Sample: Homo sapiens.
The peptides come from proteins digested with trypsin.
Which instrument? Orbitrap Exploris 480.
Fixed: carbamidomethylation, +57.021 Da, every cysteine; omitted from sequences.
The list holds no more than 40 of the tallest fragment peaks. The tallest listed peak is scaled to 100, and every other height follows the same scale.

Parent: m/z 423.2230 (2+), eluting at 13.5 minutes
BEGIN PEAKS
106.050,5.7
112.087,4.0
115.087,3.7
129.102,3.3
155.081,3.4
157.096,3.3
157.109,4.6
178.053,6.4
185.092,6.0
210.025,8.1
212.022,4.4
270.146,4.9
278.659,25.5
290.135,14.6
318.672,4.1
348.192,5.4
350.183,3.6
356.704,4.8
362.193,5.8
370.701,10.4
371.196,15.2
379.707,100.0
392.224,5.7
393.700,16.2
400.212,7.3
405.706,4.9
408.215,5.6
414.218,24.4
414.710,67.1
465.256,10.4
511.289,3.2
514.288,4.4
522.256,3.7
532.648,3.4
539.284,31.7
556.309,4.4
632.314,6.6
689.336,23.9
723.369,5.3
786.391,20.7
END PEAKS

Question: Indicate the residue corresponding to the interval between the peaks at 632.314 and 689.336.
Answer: The distance between the peaks is 57.022, which fits the residue mass of glycine (G), 57.021.

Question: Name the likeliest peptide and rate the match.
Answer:
- RGWRPSS - very strong, 98%

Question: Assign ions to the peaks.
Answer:
106.050: y1
290.135: y3
632.314: y5
689.336: y6
400.212: b3
556.309: b4
278.659: b4++
370.701: b6++
539.284: b4-NH3
270.146: b4-NH3++
318.672: b5-NH3++
723.369: b6-NH3
414.218: precursor-H2O++
414.710: precursor-NH3++
157.096: internal PS-CO
185.092: internal PS
112.087: immonium R-NH3

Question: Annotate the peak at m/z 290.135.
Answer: The ion observed at m/z 290.135 is y3. It represents the last 3 residues (PSS), charge 1+.